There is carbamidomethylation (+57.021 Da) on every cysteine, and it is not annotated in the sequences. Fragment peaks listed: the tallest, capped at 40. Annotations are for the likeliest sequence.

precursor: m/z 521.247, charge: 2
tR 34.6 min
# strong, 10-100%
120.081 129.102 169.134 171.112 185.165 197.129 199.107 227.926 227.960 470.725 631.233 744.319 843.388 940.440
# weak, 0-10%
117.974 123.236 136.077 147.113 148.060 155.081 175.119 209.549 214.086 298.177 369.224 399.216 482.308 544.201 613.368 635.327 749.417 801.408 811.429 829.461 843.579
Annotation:
- 175.119: y1
- 744.319: y5
- 843.388: y6
- 940.440: y7
- 470.725: y7²⁺
- 199.107: b2
- 298.177: b3
- 171.112: a2
- 169.134: internal PV-CO
- 197.129: internal PV
- 136.077: imm Y
Best match: TPVCVYM(ox)R
Probability: 0.99
Other contenders: none found
Molecular formula: C44H72N12O13S2
Theoretical neutral mass: 1040.4783 Da
Explained intensity: 61%
Cleavages seen: 4 of 7
From protein: Tether containing UBX domain for GLUT4 (Aspscr1, Q8VBT9)
Protein positions: 135-142
Species: Mus musculus
Observed mass: 1040.479 Da
Order taken from the database: C4-M7

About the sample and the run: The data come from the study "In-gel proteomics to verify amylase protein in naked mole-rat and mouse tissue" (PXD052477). The study's record names Mus musculus and Heterocephalus glaber. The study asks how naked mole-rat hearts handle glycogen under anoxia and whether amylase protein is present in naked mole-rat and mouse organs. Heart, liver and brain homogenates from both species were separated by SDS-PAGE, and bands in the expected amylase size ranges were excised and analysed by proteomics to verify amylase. Conditions of this sample: extract: in-gel tryptic digest. The peptides come from proteins digested with trypsin. Peptides were fragmented with HCD and the spectra were recorded on Orbitrap Exploris 480.